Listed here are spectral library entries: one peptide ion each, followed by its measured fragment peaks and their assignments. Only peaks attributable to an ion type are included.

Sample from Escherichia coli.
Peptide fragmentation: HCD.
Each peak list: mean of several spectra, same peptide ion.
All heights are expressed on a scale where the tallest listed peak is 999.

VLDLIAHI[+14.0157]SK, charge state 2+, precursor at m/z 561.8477
• 86.097 → 999 "imm. L/I"
• 185.165 → 841 "a2"
• 910.534 → 421 "y8"
• 328.187 → 347 "b3"
• 213.159 → 284 "b2"
• 110.071 → 248 "imm. H"
• 569.339 → 240 "y5"
• 498.302 → 183 "y4"
• 682.424 → 176 "y6"
• 795.508 → 129 "y7"
• 147.113 → 126 "y1"
• 336.203 → 110 "int AHI[+14.0157]"
• 129.102 → 109 "y1-H2O"
• 84.081 → 105 "imm. K-NH3"
• 322.187 → 104 "int IAH"
• 209.103 → 99 "int AH"
• 234.145 → 95 "y2"
• 265.166 → 76 "int HI[+14.0157]"
Assignment confidence: firm, 99%

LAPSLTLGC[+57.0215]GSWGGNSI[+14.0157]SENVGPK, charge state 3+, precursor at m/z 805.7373
• 730.372 → 999 "y7"
• 301.187 → 324 "y3"
• 857.473 → 280 "y8"
• 1172.590 → 262 "y12"
• 944.506 → 237 "y9"
• 280.165 → 158 "int PSL-H2O"
• 244.165 → 125 "y2"
• 1115.571 → 124 "y11"
• 643.341 → 123 "y6"
• 514.298 → 119 "y5"
• 1155.567 → 109 "y12-NH3"
• 185.092 → 100 "int PS"
• 1058.549 → 99 "y10"
• 399.224 → 97 "int PSLT"
• 298.176 → 78 "int PSL"
• 400.255 → 77 "y4"
• 167.081 → 71 "int PS-H2O"
• 512.307 → 66 "int PSLTL"
• 185.128 → 64 "b2"
• 1358.670 → 58 "y13"
• 583.345 → 52 "b6"
• 565.335 → 51 "b6-H2O"
• 1098.537 → 48 "y11-NH3"
• 464.285 → 47 "b5-H2O"
• 678.417 → 47 "b7-H2O"
• 316.125 → 39 "int GGNS"
• 696.430 → 36 "b7"
• 202.082 → 35 "int NS"
• 351.202 → 34 "b4-H2O"
• 184.071 → 32 "int NS-H2O"
• 1039.520 → 32 "b11-H2O"
Assignment confidence: firm, 99%